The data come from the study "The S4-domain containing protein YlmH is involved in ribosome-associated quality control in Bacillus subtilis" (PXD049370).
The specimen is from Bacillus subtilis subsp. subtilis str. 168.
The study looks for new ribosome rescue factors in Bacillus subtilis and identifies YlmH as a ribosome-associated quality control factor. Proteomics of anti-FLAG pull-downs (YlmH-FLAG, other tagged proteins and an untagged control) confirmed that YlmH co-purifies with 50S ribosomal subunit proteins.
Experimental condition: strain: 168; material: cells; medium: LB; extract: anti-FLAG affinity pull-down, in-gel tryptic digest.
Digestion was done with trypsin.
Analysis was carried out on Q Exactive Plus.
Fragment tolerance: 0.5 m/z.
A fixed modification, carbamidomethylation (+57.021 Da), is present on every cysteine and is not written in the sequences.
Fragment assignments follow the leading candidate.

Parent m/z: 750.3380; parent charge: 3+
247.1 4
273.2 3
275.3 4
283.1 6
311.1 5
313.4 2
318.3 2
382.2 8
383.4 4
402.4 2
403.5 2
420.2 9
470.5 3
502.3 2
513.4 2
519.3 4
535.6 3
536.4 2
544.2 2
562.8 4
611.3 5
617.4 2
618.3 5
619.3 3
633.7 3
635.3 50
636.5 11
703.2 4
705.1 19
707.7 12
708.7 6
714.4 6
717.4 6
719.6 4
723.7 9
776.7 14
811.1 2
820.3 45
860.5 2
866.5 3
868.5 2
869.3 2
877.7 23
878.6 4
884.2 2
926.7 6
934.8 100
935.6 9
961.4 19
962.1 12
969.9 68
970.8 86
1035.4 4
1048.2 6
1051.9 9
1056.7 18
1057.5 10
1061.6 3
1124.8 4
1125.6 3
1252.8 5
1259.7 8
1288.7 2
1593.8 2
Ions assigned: 275.3 is y2+ +KK, 519.3 is y4+ +ED, 860.5 is y7+ +LNN, 961.4 is y8+ +T, 562.8 is y9++ +Y, 776.7 is y13++, 820.3 is y14++ +S, 877.7 is y15++ +D, 934.8 is y16++ +N, 969.9 is y17++ +A, 311.1 is b2+ +M(+15.99)Y, 382.2 is b3+ +A, 611.3 is b5+ +ND, 884.2 is b8+ +SGE, 868.5 is y15-H2O++, 283.1 is a2+, 1051.9 is b18++ or y18++
Suggested sequence: M(+15.99)YANDSGELQYTLNNEDKK
Estimated confidence: very strong
Close rivals: n/a
Monoisotopic mass: 2247.9954 Da
Error: -1.4 ppm
Matched intensity: 47%
Source protein: Methyl-accepting chemotaxis protein McpB (mcpB, P39215)
Residues: 233-251
Measured neutral mass: 2247.992 Da